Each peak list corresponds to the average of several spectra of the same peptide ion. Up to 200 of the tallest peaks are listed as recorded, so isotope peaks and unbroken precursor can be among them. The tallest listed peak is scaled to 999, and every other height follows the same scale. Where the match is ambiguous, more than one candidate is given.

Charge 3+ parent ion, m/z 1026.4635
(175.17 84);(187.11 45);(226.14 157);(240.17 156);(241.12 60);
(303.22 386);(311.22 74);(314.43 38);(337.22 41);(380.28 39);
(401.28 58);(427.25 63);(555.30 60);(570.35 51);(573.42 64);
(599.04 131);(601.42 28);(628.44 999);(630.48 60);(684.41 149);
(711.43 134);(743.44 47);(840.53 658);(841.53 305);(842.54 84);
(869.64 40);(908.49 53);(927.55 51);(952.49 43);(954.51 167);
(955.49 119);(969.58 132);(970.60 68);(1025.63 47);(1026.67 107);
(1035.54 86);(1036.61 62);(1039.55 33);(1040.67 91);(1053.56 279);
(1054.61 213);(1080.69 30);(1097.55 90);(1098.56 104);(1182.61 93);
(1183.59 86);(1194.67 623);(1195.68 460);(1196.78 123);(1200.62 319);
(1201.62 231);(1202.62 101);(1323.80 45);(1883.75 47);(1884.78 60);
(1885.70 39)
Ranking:
1) ESDEHLGWVFPAAADEEPGAEPDPLN(deam)GAR - very strong
PTMs: deamidation on N26; Backbone bonds with an ion: 14 of 28; Residues the ladder does not order: E1-L6, G7-W8, P11-E16, P24-N26, G27-A28
Peak assignments:
| m/z | ion |
|---|---|
| 175.17 | y1 |
| 303.22 | y3 |
| 401.28 | y4-17 |
| 570.35 | a5 |
| 628.44 | y6 |
| 711.43 | b6 |
| 743.44 | y7 |
| 840.53 | y8 |
| 841.53 | y8 isotope |
| 952.49 | y9-17 |
| 954.51 | b8 |
| 955.49 | b8 isotope |
| 969.58 | y9 |
| 970.60 | y9 isotope |
| 1035.54 | b9-18 |
| 1036.61 | b9-18 isotope |
| 1040.67 | y10 |
| 1053.56 | b9 |
| 1054.61 | b9 isotope |
| 1080.69 | y11-17 |
| 1097.55 | y11 |
| 1182.61 | b10-18 |
| 1183.59 | b10-18 isotope |
| 1194.67 | y12 |
| 1195.68 | y12 isotope |
| 1200.62 | b10 |
| 1201.62 | b10 isotope |
| 1323.80 | y13 |
| 1883.75 | b17 |
| 1884.78 | b17 isotope |

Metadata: The sample originates from Zea mays. Ion dissociation was performed by HCD. MS2 resolution: low (0.5 m/z tolerance).